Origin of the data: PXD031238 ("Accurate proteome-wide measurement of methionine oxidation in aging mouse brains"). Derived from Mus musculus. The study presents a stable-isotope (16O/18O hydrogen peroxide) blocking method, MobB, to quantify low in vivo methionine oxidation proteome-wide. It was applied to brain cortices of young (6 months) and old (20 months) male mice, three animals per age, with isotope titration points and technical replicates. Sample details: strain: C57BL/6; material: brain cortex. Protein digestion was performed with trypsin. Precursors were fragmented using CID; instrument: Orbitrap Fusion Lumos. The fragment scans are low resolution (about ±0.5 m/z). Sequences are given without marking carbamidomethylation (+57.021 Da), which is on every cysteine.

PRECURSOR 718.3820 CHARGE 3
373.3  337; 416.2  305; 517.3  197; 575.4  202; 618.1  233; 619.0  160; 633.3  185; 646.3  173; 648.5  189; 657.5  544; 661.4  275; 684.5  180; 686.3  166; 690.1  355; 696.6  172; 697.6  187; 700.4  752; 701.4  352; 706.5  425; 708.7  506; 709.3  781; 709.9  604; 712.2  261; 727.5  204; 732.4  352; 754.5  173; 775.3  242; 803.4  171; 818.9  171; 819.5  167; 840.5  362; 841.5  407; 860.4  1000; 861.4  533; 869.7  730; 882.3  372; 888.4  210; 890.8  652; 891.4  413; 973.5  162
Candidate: VDKEAALLPSGLALEETPDGK [probable, 90%]
Modifications: none | Chemical formula: C94H157N23O34 | Calculated mass: 2152.1263 Da | Mass error: -1.0 ppm | Explained intensity: 32% | Bond coverage: 8 of 20 | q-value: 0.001 | Source protein: MAM domain-containing glycosylphosphatidylinositol anchor protein 1 (Mdga1, Q0PMG2) | Taxon: Mus musculus | Observed mass: 2152.124 Da
Peak assignments:
373.3  337 "?"; 416.2  305 "y4"; 517.3  197 "y5"; 575.4  202 "?"; 618.1  233 "?"; 619.0  160 "?"; 633.3  185 "b13^2+"; 646.3  173 "y6"; 648.5  189 "y13-H2O^2+"; 657.5  544 "y13^2+"; 661.4  275 "?"; 684.5  180 "?"; 686.3  166 "?"; 690.1  355 "b14^2+"; 696.6  172 "?"; 697.6  187 "?"; 700.4  752 "?"; 701.4  352 "?"; 706.5  425 "?"; 708.7  506 "?"; 709.3  781 "?"; 709.9  604 "?"; 712.2  261 "?"; 727.5  204 "b7"; 732.4  352 "?"; 754.5  173 "b15^2+"; 775.3  242 "y7"; 803.4  171 "?"; 818.9  171 "b16^2+"; 819.5  167 "?"; 840.5  362 "b8"; 841.5  407 "y17^2+"; 860.4  1000 "?"; 861.4  533 "?"; 869.7  730 "b17^2+"; 882.3  372 "?"; 888.4  210 "y8"; 890.8  652 "?"; 891.4  413 "?"; 973.5  162 "?"